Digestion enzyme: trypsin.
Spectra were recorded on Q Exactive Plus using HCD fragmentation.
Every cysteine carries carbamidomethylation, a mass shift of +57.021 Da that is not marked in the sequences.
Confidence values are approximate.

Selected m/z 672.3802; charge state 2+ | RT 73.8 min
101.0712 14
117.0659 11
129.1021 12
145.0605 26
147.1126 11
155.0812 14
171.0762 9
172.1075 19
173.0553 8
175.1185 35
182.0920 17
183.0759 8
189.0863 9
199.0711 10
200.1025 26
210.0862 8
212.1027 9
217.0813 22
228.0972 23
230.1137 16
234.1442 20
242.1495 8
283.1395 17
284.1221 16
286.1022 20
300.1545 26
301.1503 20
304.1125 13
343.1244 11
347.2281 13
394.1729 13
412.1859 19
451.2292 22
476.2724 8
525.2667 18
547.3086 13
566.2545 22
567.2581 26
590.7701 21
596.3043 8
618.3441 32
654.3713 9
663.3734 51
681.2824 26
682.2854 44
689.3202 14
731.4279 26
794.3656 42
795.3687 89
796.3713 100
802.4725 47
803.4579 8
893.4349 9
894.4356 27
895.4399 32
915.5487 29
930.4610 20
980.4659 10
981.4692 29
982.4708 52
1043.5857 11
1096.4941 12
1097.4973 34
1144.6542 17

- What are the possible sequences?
  QATQLAIAAELSK
Conf.: almost certain

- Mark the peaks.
  101.0712	a1
129.1021	y1-H2O
147.1126	y1
172.1075	a2
182.0920	b2-H2O
183.0759	b2-NH3
200.1025	b2
234.1442	y2
283.1395	b3-H2O
284.1221	b3-NH3
301.1503	b3
347.2281	y3
412.1859	b4-NH3
476.2724	y4
525.2667	b5-NH3
547.3086	y5
596.3043	b6-NH3
618.3441	y6
663.3734	parent-H2O²⁺
731.4279	y7
802.4725	y8
915.5487	y9
1144.6542	y11
Probable co-eluting peptide: GSTDSVLDDFER/2 at m/z 670.80, with b2 145.0605, y1 175.1185, y3 451.2292, y4 566.2545, y5 681.2824, y6 794.3656, y7 893.4349, y8 980.4659